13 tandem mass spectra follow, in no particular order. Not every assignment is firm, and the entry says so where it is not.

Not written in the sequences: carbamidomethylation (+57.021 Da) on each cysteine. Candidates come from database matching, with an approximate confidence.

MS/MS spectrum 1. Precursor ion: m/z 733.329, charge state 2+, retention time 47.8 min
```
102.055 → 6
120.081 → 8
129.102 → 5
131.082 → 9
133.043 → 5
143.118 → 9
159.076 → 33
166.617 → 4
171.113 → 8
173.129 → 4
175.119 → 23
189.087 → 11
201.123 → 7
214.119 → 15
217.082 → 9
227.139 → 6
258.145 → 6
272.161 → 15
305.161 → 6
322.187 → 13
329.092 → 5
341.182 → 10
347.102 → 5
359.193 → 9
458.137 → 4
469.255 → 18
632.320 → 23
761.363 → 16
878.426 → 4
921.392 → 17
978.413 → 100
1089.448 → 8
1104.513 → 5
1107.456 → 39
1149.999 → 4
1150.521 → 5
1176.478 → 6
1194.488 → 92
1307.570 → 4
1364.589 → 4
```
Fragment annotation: 102.055 -> imm(E), 120.081 -> imm(F), 131.082 -> a2, 133.043 -> imm(C(cam)), 143.118 -> int GL-CO, 159.076 -> b2, 171.113 -> int GL, 173.129 -> int LS-CO, 175.119 -> y1, 189.087 -> int SE-CO, 201.123 -> int LS, 217.082 -> int SE, 258.145 -> int GLS, 272.161 -> b3, 305.161 -> y2-NH3, 322.187 -> y2, 329.092 -> int EGC-H2O, 341.182 -> b4-H2O, 347.102 -> int EGC, 359.193 -> b4, 469.255 -> y3, 632.320 -> y4, 761.363 -> y5, 921.392 -> y6, 978.413 -> y7, 1089.448 -> y8-H2O, 1107.456 -> y8, 1176.478 -> y9-H2O, 1194.488 -> y9, 1307.570 -> y10, 1364.589 -> y11
Suggested sequence: TGLSEGCEYFFR (confidence 0.99)
Mods: only the fixed ones; Calculated monoisotopic mass: 1464.6344 Da; Intensity explained: 91%; Protein match: Titin (TTN, Q8WZ42); Protein's organism: Homo sapiens; Precursor neutral mass: 1464.643 Da

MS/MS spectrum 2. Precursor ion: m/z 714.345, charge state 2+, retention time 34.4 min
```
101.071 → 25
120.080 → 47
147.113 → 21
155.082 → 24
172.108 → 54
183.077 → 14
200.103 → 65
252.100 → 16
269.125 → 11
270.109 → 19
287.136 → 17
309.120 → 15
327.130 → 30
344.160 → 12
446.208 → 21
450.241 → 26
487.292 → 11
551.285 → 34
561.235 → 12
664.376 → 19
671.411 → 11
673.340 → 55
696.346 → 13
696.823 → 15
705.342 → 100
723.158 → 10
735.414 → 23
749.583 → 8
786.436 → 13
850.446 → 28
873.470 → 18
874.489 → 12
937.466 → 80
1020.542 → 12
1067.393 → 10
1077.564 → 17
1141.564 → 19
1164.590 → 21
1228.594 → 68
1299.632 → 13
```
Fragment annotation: 101.071 -> a1, 120.080 -> imm(F), 147.113 -> y1, 172.108 -> a2, 183.077 -> b2-NH3, 200.103 -> b2, 269.125 -> b3-H2O, 270.109 -> b3-NH3, 287.136 -> b3, 327.130 -> b4-NH3, 344.160 -> b4, 450.241 -> y4, 487.292 -> y5-CH4SO, 551.285 -> y5, 561.235 -> b6-NH3, 664.376 -> y6, 671.411 -> y7-CH4SO, 705.342 -> precursor-H2O²⁺, 735.414 -> y7, 786.436 -> y8-CH4SO, 850.446 -> y8, 873.470 -> y9-CH4SO, 937.466 -> y9, 1020.542 -> y10-CH4SO, 1077.564 -> y11-CH4SO, 1141.564 -> y11, 1164.590 -> y12-CH4SO, 1228.594 -> y12, 1299.632 -> y13
Suggested sequence: QASGFSDALTGM(+15.99)VK (confidence 0.99)
Mods: oxidation on M12; Calculated monoisotopic mass: 1426.6762 Da; Intensity explained: 81%; Protein match: Collagen alpha-1(XIV) chain (COL14A1, Q05707); Protein's organism: Homo sapiens; Precursor neutral mass: 1426.675 Da

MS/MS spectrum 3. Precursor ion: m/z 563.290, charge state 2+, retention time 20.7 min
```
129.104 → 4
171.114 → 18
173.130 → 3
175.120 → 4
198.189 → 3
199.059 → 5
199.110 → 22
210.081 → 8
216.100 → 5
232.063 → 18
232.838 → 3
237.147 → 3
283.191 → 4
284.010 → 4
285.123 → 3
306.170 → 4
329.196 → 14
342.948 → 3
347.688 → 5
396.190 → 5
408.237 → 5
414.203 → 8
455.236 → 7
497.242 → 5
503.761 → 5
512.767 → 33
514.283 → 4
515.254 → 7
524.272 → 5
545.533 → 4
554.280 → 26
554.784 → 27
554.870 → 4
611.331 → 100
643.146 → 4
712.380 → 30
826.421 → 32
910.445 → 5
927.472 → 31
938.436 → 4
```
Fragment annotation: 171.114 -> a2, 175.120 -> y1, 199.110 -> b2, 216.100 -> int TN, 306.170 -> y6²⁺, 329.196 -> y3, 347.688 -> y7-H2O²⁺, 396.190 -> b4-H2O, 414.203 -> b4, 455.236 -> y9-H2O²⁺, 497.242 -> b5-H2O, 503.761 -> y10-H2O²⁺, 512.767 -> y10²⁺, 514.283 -> y5, 515.254 -> b5, 554.280 -> precursor-H2O²⁺, 554.784 -> precursor-H2O²⁺ iso1, 611.331 -> y6, 712.380 -> y7, 826.421 -> y8, 910.445 -> y9-NH3, 927.472 -> y9
Suggested sequence: TPTNTPNAPGR (confidence 0.99)
Mods: none; Calculated monoisotopic mass: 1124.5574 Da; Intensity explained: 82%; Protein match: Polycomb protein EED (EED, O75530); Protein's organism: Homo sapiens; Precursor neutral mass: 1124.565 Da

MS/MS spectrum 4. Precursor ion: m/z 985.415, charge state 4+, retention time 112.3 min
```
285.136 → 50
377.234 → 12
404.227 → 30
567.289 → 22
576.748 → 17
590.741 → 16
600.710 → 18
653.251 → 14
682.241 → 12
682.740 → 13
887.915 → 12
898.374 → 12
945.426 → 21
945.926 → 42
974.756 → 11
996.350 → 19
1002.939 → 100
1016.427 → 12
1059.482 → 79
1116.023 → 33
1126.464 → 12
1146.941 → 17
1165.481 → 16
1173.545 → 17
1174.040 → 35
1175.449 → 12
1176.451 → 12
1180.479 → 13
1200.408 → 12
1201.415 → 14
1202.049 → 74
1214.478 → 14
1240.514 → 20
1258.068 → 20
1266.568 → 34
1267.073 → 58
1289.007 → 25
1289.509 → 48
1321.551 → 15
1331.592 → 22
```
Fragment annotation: 887.915 -> y15²⁺, 945.426 -> y16²⁺, 945.926 -> y16²⁺ iso1, 1002.939 -> y17²⁺, 1016.427 -> b20-NH3²⁺, 1059.482 -> y18²⁺, 1116.023 -> y19²⁺, 1173.545 -> y20²⁺, 1174.040 -> y20²⁺ iso1, 1202.049 -> y21²⁺, 1258.068 -> y22-NH3²⁺, 1266.568 -> y22²⁺, 1267.073 -> y22²⁺ iso1
Suggested sequence: VKMESEGGADDSAEEGDLLDDDDNEDRGDDQLELIK with an M+1 precursor (confidence 0.60)
Precursor neutral mass: 3937.631 Da (M+1 peak)

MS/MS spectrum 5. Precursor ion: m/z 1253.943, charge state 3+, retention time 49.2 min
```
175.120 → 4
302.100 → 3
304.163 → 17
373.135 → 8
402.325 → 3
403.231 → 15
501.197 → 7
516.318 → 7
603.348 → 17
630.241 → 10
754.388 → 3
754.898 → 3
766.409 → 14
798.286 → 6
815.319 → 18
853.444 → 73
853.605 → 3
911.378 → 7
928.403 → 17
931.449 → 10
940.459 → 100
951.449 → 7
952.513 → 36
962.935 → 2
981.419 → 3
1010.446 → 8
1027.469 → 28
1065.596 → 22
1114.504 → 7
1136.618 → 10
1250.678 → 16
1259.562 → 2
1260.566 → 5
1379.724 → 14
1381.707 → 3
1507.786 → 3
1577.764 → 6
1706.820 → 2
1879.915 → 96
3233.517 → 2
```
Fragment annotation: 175.120 -> y1, 302.100 -> int DAD, 304.163 -> y2, 373.135 -> int DADA, 403.231 -> y3, 516.318 -> y4, 603.348 -> y5, 754.388 -> y13²⁺, 766.409 -> y6, 853.444 -> y7, 931.449 -> b17-H2O²⁺, 940.459 -> b17²⁺, 952.513 -> y8, 1065.596 -> y9, 1250.678 -> y11, 1379.724 -> y12, 1507.786 -> y13, 1879.915 -> b17
Suggested sequence: VKENNPPGCHIFTVSAQDADAQENALVSYSLVER with an M+1 precursor (confidence 0.70); else VKEN(+0.98)NPPGCHIFTVSAQDADAQENALVSYSLVER (confidence 0.10); else VKENN(+0.98)PPGCHIFTVSAQDADAQENALVSYSLVER (confidence 0.05)
Protein match: Protocadherin alpha-13 (PCDHA13, Q9Y5I0); Protein's organism: Homo sapiens; Precursor neutral mass: 3758.807 Da (M+1 peak)

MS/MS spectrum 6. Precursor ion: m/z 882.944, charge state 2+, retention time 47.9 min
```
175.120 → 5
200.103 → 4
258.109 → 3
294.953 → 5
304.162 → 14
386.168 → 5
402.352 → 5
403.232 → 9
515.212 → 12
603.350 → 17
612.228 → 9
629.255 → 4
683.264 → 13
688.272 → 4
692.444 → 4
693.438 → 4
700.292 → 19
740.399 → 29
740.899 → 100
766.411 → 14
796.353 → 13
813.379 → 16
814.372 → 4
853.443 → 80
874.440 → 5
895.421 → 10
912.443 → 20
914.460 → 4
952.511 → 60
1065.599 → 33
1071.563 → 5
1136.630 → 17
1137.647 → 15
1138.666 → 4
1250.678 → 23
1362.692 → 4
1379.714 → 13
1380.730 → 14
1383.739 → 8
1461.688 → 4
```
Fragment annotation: 175.120 -> y1, 200.103 -> int AQ, 258.109 -> b3, 304.162 -> y2, 386.168 -> b4, 403.232 -> y3, 515.212 -> b5, 603.350 -> y5, 612.228 -> b6-NH3, 629.255 -> b6, 683.264 -> b7-NH3, 700.292 -> b7, 766.411 -> y6, 796.353 -> b8-NH3, 813.379 -> b8, 853.443 -> y7, 874.440 -> precursor-NH3²⁺, 895.421 -> b9-NH3, 912.443 -> b9, 952.511 -> y8, 1065.599 -> y9, 1136.630 -> y10, 1250.678 -> y11, 1362.692 -> y12-NH3, 1379.714 -> y12
Suggested sequence: ADAQENALVSYSLVER (confidence 0.99)
Mods: none; Calculated monoisotopic mass: 1763.8690 Da; Intensity explained: 67%; Precursor neutral mass: 1763.873 Da

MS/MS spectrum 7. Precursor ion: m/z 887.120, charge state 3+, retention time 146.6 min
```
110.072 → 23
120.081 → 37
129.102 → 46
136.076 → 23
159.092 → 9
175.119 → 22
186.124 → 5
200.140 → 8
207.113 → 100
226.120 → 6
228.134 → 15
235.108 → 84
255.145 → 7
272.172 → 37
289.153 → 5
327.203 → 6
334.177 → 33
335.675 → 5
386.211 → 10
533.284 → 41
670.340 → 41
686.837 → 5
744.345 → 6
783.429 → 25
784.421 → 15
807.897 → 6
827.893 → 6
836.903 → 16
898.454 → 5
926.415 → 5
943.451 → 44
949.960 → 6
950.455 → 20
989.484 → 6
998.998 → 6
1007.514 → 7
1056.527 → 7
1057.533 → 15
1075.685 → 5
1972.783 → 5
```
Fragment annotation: 110.072 -> imm(H), 120.081 -> imm(F), 175.119 -> y1, 186.124 -> int GK, 200.140 -> int AK, 207.113 -> int SF-CO, 228.134 -> int LN, 235.108 -> int SF, 255.145 -> y2-NH3, 272.172 -> y2, 327.203 -> int VLN, 334.177 -> int SFV, 335.675 -> y5²⁺, 386.211 -> y3, 533.284 -> y4, 670.340 -> y5, 783.429 -> y6, 807.897 -> y13²⁺, 827.893 -> y14-NH3²⁺, 926.415 -> y7-NH3, 943.451 -> y7, 949.960 -> y16²⁺, 1056.527 -> y8
Suggested sequence: DAKSFVLNLGKDSNNLCLHFNPR (confidence 0.90)
Mods: only the fixed ones; Calculated monoisotopic mass: 2658.3337 Da; Intensity explained: 74%; Protein match: Galectin-1 (LGALS1, P09382); Protein's organism: Homo sapiens; Precursor neutral mass: 2658.338 Da

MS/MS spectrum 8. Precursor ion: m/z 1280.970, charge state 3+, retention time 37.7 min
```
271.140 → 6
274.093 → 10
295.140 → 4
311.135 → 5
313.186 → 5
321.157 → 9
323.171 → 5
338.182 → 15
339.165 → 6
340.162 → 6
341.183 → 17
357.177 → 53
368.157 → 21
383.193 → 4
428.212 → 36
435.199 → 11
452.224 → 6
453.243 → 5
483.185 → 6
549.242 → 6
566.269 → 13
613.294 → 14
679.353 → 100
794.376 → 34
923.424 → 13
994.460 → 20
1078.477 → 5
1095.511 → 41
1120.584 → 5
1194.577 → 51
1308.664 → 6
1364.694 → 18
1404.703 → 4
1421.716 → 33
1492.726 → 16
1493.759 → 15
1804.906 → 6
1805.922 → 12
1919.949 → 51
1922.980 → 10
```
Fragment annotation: 271.140 -> int AQA, 313.186 -> int AQI, 321.157 -> y2-NH3, 338.182 -> y2, 357.177 -> int DIQ, 428.212 -> int DIQA, 435.199 -> y3-NH3, 452.224 -> y3, 549.242 -> y4-NH3, 566.269 -> y4, 679.353 -> y5, 794.376 -> y6, 923.424 -> y7, 994.460 -> b9, 1078.477 -> y9-NH3, 1095.511 -> y9, 1194.577 -> y10, 1364.694 -> y12, 1404.703 -> y13-NH3, 1421.716 -> y13, 1492.726 -> y14, 1804.906 -> y17, 1805.922 -> y17 iso1, 1919.949 -> y18
Suggested sequence: IEGAQAFYNGSLMAQIVKDIQAAGGIVTAEDLNNYR (confidence 0.90)
Mods: none; Calculated monoisotopic mass: 3839.9152 Da; Intensity explained: 80%; Protein match: Inactive glutathione hydrolase 2 (GGT2P, P36268); Protein's organism: Homo sapiens; Precursor neutral mass: 3839.888 Da

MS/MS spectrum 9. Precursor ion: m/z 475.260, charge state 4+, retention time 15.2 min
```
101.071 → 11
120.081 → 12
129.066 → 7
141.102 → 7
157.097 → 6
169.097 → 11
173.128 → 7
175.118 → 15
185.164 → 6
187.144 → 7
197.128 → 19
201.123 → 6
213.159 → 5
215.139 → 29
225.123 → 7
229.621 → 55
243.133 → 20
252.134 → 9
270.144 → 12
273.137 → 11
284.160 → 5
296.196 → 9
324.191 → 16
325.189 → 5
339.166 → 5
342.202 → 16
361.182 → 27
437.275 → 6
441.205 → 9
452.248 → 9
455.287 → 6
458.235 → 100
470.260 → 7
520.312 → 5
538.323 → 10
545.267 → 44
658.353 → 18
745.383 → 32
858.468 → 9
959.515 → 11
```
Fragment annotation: 101.071 -> imm(Q), 141.102 -> int PA-CO, 169.097 -> int PA, 173.128 -> int LS-CO, 175.118 -> y1, 185.164 -> int IV-CO, 201.123 -> int LS, 213.159 -> int IV, 215.139 -> a2, 225.123 -> b2-H2O, 229.621 -> y4²⁺, 243.133 -> b2, 252.134 -> int PAT-H2O, 270.144 -> int PAT, 273.137 -> y5²⁺, 324.191 -> b3-H2O, 342.202 -> b3, 361.182 -> y3, 437.275 -> b4-H2O, 441.205 -> y4-NH3, 455.287 -> b4, 458.235 -> y4, 470.260 -> int PATLS, 538.323 -> b5-H2O, 545.267 -> y5, 658.353 -> y6, 745.383 -> y7, 858.468 -> y8, 959.515 -> y9
Suggested sequence: EIVLTQSPATLSLSPGER (confidence 0.99)
Mods: none; Calculated monoisotopic mass: 1897.0157 Da; Intensity explained: 86%; Precursor neutral mass: 1897.011 Da

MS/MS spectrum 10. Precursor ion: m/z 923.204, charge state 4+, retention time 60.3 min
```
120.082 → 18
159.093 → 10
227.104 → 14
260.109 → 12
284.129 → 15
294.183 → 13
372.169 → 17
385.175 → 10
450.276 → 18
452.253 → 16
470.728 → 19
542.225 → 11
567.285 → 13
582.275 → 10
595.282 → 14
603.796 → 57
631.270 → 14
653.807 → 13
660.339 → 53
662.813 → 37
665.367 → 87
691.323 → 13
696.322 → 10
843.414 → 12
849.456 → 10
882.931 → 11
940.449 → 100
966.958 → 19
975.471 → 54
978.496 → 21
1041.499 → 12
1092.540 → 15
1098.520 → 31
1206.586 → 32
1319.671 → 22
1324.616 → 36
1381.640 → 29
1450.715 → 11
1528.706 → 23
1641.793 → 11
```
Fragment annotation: 120.082 -> imm(F), 159.093 -> imm(W), 227.104 -> int PE, 260.109 -> int MQ, 284.129 -> int GPE, 294.183 -> b3, 372.169 -> int WNA, 385.175 -> int APSE, 450.276 -> b5, 452.253 -> y4, 470.728 -> y8²⁺, 542.225 -> int PSENN, 567.285 -> y5, 653.807 -> y12-H2O²⁺, 662.813 -> y12²⁺, 665.367 -> b8, 691.323 -> y13²⁺, 696.322 -> y6, 849.456 -> b10, 940.449 -> y8, 978.496 -> b11, 1041.499 -> y9, 1092.540 -> b12, 1098.520 -> y10, 1206.586 -> b13, 1319.671 -> b14, 1324.616 -> y12, 1381.640 -> y13, 1450.715 -> b15, 1528.706 -> y14, 1641.793 -> y15
Suggested sequence: PPVGVSGAPSENNIMQWNAVIFGPEGTPFEDGTFK (confidence 0.99)
Mods: none; Calculated monoisotopic mass: 3688.7508 Da; Intensity explained: 74%; Protein match: Ubiquitin-conjugating enzyme E2 B (UBE2B, P63146); Protein's organism: Homo sapiens; Precursor neutral mass: 3688.787 Da

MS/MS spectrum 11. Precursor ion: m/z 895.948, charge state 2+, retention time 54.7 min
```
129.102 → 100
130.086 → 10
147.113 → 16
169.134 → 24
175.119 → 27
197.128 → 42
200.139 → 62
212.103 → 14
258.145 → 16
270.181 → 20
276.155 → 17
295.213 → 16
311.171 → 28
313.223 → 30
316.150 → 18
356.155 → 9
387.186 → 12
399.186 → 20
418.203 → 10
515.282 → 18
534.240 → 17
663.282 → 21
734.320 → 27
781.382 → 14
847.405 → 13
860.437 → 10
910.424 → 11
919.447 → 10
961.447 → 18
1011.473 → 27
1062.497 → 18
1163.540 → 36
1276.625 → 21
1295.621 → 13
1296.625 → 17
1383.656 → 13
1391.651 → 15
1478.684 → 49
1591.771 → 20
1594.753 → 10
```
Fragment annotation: 129.102 -> y1-H2O, 130.086 -> y1-NH3, 147.113 -> y1, 258.145 -> y2-H2O, 276.155 -> y2, 316.150 -> int ISD, 387.186 -> y3-H2O, 534.240 -> y4, 663.282 -> y5, 734.320 -> y6, 847.405 -> y7, 961.447 -> y8, 1062.497 -> y9, 1163.540 -> y10, 1276.625 -> y11, 1391.651 -> y12, 1478.684 -> y13, 1591.771 -> y14
Suggested sequence: (+43.01)-RISDLTTNLAEEEEK (confidence 0.99)
Mods: carbamylation on the N-terminus; Calculated monoisotopic mass: 1789.8694 Da; Intensity explained: 50%; Protein match: Myosin-11 (MYH11, P35749); Protein's organism: Homo sapiens; Precursor neutral mass: 1789.881 Da

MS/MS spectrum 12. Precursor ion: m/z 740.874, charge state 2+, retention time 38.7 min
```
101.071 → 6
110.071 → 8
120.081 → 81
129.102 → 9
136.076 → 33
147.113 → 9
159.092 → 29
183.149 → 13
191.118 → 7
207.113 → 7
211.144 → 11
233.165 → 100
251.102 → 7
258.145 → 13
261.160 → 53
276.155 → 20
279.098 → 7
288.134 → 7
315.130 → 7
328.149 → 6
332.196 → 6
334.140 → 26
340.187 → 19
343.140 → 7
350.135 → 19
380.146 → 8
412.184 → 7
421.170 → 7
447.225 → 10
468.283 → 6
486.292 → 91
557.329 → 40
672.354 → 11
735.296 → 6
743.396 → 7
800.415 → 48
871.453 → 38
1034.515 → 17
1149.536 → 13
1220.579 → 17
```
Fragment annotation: 120.081 -> imm(F), 129.102 -> y1-H2O, 136.076 -> imm(Y), 147.113 -> y1, 183.149 -> int PI-CO, 211.144 -> int PI, 233.165 -> a2, 251.102 -> int N(+0.98)Y-CO, 258.145 -> y2-H2O, 261.160 -> b2, 276.155 -> y2, 279.098 -> int N(+0.98)Y, 315.130 -> int AGAD, 332.196 -> b3, 334.140 -> int FAN(+0.98), 340.187 -> int PIE, 350.135 -> int AN(+0.98)Y, 421.170 -> int AN(+0.98)YA, 447.225 -> b4, 468.283 -> y4-H2O, 486.292 -> y4, 557.329 -> y5, 672.354 -> y6, 743.396 -> y7, 800.415 -> y8, 871.453 -> y9, 1034.515 -> y10, 1149.536 -> y11, 1220.579 -> y12
Suggested sequence: LFAN(+0.98)YAGADAPIEK (confidence 0.99)
Mods: deamidation on N4; Calculated monoisotopic mass: 1479.7246 Da; Intensity explained: 89%; Protein match: Myosin-7 (MYH7, P12883); Protein's organism: Homo sapiens; Precursor neutral mass: 1479.733 Da

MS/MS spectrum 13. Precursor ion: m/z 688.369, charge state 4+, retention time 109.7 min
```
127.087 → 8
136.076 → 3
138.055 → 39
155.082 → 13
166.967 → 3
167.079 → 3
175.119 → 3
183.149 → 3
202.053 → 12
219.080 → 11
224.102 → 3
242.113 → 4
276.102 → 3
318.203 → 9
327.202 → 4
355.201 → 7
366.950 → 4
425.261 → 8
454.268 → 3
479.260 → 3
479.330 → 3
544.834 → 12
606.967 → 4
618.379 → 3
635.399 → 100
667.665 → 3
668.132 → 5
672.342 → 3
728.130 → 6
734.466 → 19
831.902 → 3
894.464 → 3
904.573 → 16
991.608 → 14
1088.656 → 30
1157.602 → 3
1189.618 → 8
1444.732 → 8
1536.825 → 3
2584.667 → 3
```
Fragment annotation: 155.082 -> b2-CH4SO, 175.119 -> y1, 219.080 -> b2, 224.102 -> int PSG-H2O, 242.113 -> int PSG, 276.102 -> b3, 318.203 -> y5²⁺, 327.202 -> int NVL, 355.201 -> int PSGL, 425.261 -> y3, 454.268 -> int PSGLV, 544.834 -> y10²⁺, 635.399 -> y5, 734.466 -> y6, 831.902 -> b16²⁺, 904.573 -> y8, 991.608 -> y9, 1088.656 -> y10
Suggested sequence: AM(+15.99)GPPPTPHFNVLADTPSGLVPLHLR (confidence 0.90)
Mods: oxidation on M2; Calculated monoisotopic mass: 2749.4374 Da; Intensity explained: 66%; Protein match: SWI/SNF complex subunit SMARCC1 (SMARCC1, Q92922); Protein's organism: Homo sapiens; Precursor neutral mass: 2749.447 Da

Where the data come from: Sample from Homo sapiens. Fragmentation was carried out by HCD.